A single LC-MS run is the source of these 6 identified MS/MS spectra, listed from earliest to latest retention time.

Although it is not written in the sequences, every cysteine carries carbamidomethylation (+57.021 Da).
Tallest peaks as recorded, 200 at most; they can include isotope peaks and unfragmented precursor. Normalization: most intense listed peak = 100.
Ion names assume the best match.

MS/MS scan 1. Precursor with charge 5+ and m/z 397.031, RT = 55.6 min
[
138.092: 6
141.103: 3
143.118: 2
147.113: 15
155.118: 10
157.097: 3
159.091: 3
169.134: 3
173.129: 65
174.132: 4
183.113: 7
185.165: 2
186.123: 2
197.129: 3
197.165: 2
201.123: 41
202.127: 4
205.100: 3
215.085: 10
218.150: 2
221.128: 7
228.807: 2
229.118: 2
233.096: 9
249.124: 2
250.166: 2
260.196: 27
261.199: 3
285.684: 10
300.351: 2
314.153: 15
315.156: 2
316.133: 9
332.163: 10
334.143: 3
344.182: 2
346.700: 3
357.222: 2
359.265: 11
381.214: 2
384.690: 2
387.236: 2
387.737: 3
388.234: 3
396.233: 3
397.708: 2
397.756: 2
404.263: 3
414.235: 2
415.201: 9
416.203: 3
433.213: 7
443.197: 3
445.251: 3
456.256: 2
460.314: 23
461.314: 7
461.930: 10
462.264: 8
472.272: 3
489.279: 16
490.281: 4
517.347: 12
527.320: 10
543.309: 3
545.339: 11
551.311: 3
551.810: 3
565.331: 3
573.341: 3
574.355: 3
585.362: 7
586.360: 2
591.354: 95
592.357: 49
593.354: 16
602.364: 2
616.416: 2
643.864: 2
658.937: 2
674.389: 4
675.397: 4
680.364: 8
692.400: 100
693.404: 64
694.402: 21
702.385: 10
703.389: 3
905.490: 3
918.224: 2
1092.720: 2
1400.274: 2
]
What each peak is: b3-H2O(2+) at 141.103; a2 at 143.118; y1 at 147.113; y3-NH3 at 387.236; y3 at 404.263; b4 at 414.235; y12(3+) at 461.930; y12(3+) iso1 at 462.264; y4 at 517.347; b5 at 527.320; y9(2+) at 551.311; y9(2+) iso1 at 551.810; y5 at 616.416; y11(2+) at 643.864; y12(2+) at 692.400; y7 at 905.490
Peptide: GLKDIAPGKPVECVITRK
Match probability: 0.99

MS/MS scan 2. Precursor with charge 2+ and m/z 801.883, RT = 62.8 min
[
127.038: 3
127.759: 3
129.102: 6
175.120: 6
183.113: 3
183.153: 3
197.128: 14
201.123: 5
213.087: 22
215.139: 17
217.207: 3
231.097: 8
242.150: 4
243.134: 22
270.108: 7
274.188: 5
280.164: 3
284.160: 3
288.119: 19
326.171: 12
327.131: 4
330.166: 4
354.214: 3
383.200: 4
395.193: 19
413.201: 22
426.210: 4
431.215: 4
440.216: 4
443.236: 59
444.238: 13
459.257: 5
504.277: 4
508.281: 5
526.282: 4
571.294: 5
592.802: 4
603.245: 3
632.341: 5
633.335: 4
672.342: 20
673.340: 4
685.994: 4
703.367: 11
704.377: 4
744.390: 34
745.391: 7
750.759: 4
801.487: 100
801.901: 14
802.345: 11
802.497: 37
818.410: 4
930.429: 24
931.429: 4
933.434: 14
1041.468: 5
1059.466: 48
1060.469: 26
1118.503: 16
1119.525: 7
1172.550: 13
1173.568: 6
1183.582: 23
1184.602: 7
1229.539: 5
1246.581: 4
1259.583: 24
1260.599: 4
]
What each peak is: y1 at 175.120; internal-LS-H2O at 183.113; internal-TL-H2O at 197.128; internal-LS at 201.123; b2-H2O at 213.087; internal-TL at 215.139; b2 at 231.097; internal-IE at 243.134; b3-H2O at 326.171; internal-SIE at 330.166; b4-H2O at 413.201; y4-NH3 at 426.210; b4 at 431.215; y4 at 443.236; y4 iso1 at 444.238; b5-H2O at 526.282; y5 at 571.294; y6 at 672.342; y6 iso1 at 673.340; y8 at 930.429; y8 iso1 at 931.429; y9-H2O at 1041.468; y9 at 1059.466; y9 iso1 at 1060.469; y10 at 1172.550; y11 at 1259.583
Peptide: ETLSIEEETQPNGR
Match probability: 0.99

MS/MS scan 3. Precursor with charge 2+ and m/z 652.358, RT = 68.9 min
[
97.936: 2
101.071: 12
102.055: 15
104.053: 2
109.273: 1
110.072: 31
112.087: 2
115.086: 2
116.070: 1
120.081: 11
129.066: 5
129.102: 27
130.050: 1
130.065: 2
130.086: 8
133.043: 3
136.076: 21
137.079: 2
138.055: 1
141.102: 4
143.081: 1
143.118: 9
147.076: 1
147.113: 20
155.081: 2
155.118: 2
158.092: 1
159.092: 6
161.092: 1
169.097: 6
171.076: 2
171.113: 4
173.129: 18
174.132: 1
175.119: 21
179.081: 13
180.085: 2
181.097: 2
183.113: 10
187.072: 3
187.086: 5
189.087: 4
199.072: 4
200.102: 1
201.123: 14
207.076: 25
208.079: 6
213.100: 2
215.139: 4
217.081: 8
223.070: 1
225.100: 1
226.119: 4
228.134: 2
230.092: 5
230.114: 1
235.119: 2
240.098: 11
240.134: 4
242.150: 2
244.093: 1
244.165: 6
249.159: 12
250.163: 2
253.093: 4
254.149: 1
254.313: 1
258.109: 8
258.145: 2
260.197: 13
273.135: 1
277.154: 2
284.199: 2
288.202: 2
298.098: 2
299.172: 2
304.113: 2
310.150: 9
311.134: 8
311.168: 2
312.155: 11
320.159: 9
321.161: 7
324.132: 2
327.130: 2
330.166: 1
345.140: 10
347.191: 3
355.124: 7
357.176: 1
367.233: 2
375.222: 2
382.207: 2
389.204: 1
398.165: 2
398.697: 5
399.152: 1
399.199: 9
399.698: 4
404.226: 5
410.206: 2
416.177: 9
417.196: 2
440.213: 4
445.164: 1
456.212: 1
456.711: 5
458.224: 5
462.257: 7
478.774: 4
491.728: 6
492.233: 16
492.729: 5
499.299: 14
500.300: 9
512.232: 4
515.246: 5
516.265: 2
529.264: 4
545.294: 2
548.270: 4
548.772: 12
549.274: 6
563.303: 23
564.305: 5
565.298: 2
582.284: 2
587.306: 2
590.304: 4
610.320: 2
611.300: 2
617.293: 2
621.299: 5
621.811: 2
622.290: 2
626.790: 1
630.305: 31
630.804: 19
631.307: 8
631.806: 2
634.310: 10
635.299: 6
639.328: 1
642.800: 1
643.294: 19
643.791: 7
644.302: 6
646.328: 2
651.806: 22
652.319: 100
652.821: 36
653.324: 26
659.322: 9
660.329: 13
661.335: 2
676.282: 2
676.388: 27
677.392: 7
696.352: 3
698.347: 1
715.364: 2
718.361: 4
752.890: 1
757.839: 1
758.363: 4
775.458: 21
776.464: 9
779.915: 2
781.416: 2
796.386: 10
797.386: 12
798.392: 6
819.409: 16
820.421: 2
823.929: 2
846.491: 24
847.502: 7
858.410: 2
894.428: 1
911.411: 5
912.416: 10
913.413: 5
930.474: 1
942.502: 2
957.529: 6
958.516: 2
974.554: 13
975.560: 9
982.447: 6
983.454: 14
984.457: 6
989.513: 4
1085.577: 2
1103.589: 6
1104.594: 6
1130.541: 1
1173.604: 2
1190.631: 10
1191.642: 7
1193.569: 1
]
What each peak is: imm. Q at 101.071; imm. E at 102.055; y1-H2O at 129.102; y1-NH3 at 130.086; y1 at 147.113; a2 at 173.129; a2 iso1 at 174.132; b2-H2O at 183.113; b2 at 201.123; y2 at 260.197; internal-AVI at 284.199; internal-QAV at 299.172; internal-TSD at 304.113; b3-H2O at 312.155; internal-SEQ-H2O at 327.130; b3 at 330.166; internal-SEQ at 345.140; y3 at 375.222; internal-SEQA at 416.177; internal-ITSD at 417.196; b4-H2O at 440.213; b4 at 458.224; y4 at 462.257; y9-H2O(2+) at 478.774; b5-NH3 at 512.232; b5 at 529.264; y5-H2O at 545.294; y5 at 563.303; y5 iso1 at 564.305; y11-NH3(2+) at 587.306; b6-H2O at 610.320; b6-NH3 at 611.300; y6 at 676.388; y6 iso1 at 677.392; y7 at 775.458; y7 iso1 at 776.464; y8 at 846.491; y8 iso1 at 847.502; y9-NH3 at 957.529; y9 at 974.554; y9 iso1 at 975.560; y10-H2O at 1085.577; y10 at 1103.589; y10 iso1 at 1104.594; y11-NH3 at 1173.604; y11 at 1190.631; y11 iso1 at 1191.642
Peptide: ISEQAVITSDIK
Match probability: 0.99

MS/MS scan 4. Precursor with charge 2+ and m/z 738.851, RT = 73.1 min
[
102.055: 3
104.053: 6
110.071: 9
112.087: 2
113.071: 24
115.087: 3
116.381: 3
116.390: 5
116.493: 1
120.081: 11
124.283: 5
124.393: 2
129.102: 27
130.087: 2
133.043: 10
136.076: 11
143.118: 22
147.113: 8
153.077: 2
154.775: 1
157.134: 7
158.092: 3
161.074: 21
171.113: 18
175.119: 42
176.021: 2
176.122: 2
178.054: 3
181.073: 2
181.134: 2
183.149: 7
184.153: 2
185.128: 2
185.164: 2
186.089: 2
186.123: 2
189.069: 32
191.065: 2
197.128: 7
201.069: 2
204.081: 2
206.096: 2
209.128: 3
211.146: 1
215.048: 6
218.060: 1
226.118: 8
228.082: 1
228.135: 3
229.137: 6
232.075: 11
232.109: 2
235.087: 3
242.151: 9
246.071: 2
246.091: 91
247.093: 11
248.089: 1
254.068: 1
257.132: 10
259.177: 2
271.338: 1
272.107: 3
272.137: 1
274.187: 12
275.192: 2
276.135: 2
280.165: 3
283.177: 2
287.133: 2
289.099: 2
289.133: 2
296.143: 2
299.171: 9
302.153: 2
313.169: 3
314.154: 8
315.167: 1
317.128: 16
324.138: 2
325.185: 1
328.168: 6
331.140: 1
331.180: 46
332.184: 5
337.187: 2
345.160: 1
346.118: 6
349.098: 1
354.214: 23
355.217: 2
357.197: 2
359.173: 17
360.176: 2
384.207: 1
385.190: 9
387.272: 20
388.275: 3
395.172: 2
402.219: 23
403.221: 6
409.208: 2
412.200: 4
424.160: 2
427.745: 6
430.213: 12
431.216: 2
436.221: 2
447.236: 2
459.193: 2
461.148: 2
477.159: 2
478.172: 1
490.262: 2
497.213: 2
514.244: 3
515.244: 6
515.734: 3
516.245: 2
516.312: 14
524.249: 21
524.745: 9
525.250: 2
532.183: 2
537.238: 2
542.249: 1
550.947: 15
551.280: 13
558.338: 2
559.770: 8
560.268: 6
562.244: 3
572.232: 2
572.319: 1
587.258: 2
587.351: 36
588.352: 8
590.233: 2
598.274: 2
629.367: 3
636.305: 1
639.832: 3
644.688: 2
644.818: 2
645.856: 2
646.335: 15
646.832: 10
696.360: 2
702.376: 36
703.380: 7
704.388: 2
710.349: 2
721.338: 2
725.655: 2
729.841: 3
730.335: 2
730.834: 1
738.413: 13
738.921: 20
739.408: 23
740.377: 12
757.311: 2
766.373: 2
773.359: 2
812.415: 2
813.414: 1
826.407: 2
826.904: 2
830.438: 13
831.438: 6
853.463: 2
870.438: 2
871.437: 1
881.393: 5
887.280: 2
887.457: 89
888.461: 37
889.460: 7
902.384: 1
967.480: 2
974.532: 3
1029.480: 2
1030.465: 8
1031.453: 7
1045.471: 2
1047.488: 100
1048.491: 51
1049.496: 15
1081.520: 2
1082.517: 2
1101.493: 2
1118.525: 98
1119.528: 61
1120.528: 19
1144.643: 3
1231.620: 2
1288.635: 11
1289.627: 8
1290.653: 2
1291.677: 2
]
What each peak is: imm. E at 102.055; imm. M at 104.053; imm. R-NH3 at 112.087; imm. C(cam) at 133.043; internal-GL-CO at 143.118; internal-LA-CO at 157.134; y1-NH3 at 158.092; a2 at 161.074; internal-GL at 171.113; y1 at 175.119; y1 iso1 at 176.122; internal-LA at 185.128; internal-GQ at 186.089; b2 at 189.069; internal-AC-CO at 204.081; internal-CG at 218.060; b3-H2O at 228.082; internal-AC at 232.075; internal-GLA at 242.151; b3 at 246.091; b3 iso1 at 247.093; y2 at 274.187; y2 iso1 at 275.192; internal-ACG at 289.099; internal-MGL at 302.153; a4 at 331.180; a4 iso1 at 332.184; internal-LAC at 345.160; internal-CGQ at 346.118; b4 at 359.173; b4 iso1 at 360.176; y3 at 387.272; y3 iso1 at 388.275; a5 at 402.219; a5 iso1 at 403.221; b5-H2O at 412.200; b5 at 430.213; b5 iso1 at 431.216; internal-CGQD at 461.148; y9-H2O(2+) at 515.244; y9-NH3(2+) at 515.734; y4 at 516.312; y9(2+) at 524.249; y10(2+) at 559.770; y10(2+) iso1 at 560.268; b6-H2O at 572.232; y5 at 587.351; y5 iso1 at 588.352; y12-NH3(2+) at 636.305; y12(2+) at 644.818; y6 at 702.376; y6 iso1 at 703.380; y6 iso2 at 704.388; p-H2O(2+) at 729.841; b8-H2O at 757.311; y7 at 830.438; y7 iso1 at 831.438; y8-NH3 at 870.438; y8-NH3 iso1 at 871.437; y8 at 887.457; y8 iso1 at 888.461; y8 iso2 at 889.460; y9-H2O at 1029.480; y9-NH3 at 1030.465; y9 at 1047.488; y9 iso1 at 1048.491; y9 iso2 at 1049.496; y10-NH3 at 1101.493; y10 at 1118.525; y10 iso1 at 1119.528; y10 iso2 at 1120.528; y11 at 1231.620; y12 at 1288.635; y12 iso1 at 1289.627
Peptide: GMGLACGQDAELVR
Match probability: 0.99

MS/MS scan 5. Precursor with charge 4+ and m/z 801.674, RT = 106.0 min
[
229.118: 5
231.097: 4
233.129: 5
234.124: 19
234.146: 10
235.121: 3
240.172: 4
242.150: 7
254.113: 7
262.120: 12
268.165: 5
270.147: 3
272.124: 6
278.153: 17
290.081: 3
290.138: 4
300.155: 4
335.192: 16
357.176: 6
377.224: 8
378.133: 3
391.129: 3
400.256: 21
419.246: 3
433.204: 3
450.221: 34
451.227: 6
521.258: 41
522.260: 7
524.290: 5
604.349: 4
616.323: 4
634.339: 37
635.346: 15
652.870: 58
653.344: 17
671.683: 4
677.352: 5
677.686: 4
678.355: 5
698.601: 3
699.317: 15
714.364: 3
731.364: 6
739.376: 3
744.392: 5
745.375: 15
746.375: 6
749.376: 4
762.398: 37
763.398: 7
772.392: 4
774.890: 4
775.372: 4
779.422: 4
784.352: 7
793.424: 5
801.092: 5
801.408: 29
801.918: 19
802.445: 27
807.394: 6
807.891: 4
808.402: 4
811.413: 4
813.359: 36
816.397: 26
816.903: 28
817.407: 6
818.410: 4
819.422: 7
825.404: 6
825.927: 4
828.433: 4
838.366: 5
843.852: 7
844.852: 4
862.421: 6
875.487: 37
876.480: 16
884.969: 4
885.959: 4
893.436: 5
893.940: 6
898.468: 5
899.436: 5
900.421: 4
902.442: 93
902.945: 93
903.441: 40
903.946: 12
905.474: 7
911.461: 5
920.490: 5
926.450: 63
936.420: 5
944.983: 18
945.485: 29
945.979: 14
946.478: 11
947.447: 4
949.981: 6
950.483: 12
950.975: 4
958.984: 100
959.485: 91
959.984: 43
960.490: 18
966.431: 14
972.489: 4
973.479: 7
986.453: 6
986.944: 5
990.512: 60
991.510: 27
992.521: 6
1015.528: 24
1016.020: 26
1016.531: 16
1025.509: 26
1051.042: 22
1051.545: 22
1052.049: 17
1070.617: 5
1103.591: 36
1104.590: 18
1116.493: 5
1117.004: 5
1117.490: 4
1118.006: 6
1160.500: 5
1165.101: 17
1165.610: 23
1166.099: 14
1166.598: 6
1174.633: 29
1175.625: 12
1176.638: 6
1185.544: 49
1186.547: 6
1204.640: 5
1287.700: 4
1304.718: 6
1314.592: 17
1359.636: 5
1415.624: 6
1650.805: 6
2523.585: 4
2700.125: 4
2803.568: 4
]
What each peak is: internal-LD at 229.118; a2 at 234.124; y2 at 234.146; internal-HP at 235.121; internal-QI at 242.150; b2 at 262.120; internal-PGL at 268.165; internal-ALD at 300.155; y3 at 335.192; internal-DLQ at 357.176; y4 at 450.221; y4 iso1 at 451.227; y5 at 521.258; y5 iso1 at 522.260; y6-H2O at 616.323; y6 at 634.339; y6 iso1 at 635.346; b20(3+) at 677.352; b20(3+) iso1 at 677.686; b14(2+) at 731.364; y7-H2O at 744.392; y7-NH3 at 745.375; y7-NH3 iso1 at 746.375; y7 at 762.398; y7 iso1 at 763.398; b15(2+) at 774.890; b16-H2O(2+) at 816.397; b16-H2O(2+) iso1 at 816.903; b16-H2O(2+) iso2 at 817.407; b16(2+) at 825.404; y8 at 875.487; b18-H2O(2+) at 893.436; b18-NH3(2+) at 893.940; b8 at 899.436; b18(2+) at 902.442; b18(2+) iso1 at 902.945; b18(2+) iso2 at 903.441; b18(2+) iso3 at 903.946; b19-H2O(2+) at 949.981; b19-NH3(2+) at 950.483; b19(2+) at 958.984; b19(2+) iso1 at 959.485; b19(2+) iso2 at 959.984; b19(2+) iso3 at 960.490; y9-H2O at 972.489; y9-NH3 at 973.479; y9 at 990.512; y9 iso1 at 991.510; y9 iso2 at 992.521; b20(2+) at 1015.528; b21(2+) at 1051.042; b21(2+) iso1 at 1051.545; b21(2+) iso2 at 1052.049; y10 at 1103.591; y10 iso1 at 1104.590; b23(2+) at 1165.101; b23(2+) iso1 at 1165.610; y11 at 1174.633; y12 at 1287.700
Peptide: NFTQIASHPGLHSASTPGILALDLQLADTSK
Match probability: 0.99

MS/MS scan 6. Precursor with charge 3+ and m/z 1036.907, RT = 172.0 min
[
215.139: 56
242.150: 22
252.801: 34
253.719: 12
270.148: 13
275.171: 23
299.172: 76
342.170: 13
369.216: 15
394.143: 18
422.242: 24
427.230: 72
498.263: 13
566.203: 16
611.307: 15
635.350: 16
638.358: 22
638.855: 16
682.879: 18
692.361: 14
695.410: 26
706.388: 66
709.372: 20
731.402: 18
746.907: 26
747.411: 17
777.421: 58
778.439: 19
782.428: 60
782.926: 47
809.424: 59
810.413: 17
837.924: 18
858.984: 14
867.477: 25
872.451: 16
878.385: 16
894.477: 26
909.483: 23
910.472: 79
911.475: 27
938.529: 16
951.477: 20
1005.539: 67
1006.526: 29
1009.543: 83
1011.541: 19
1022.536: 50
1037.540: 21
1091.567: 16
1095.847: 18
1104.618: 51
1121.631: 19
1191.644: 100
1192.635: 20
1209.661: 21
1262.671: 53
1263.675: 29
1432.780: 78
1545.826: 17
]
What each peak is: internal-LQ at 242.150; y3 at 275.171; b3 at 299.172; y4 at 422.242; b4 at 427.230; y6 at 635.350; y7 at 706.388; b7 at 709.372; y8 at 777.421; b8 at 810.413; b9 at 909.483; y10 at 1005.539; y11 at 1104.618; b11 at 1121.631; y12 at 1191.644; y13 at 1262.671; y13 iso1 at 1263.675; y15 at 1432.780; b17-H2O at 1545.826
Peptide: ANLQPGQTVLVTAAAGALGLASVDLAANVFGAK
Match probability: 0.99

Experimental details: The sample material stems from Nematostella vectensis. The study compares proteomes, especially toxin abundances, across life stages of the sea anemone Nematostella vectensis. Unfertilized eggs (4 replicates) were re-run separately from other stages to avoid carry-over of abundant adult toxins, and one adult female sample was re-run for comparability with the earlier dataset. Digested with trypsin. Instrument: Q Exactive (fragmentation by HCD).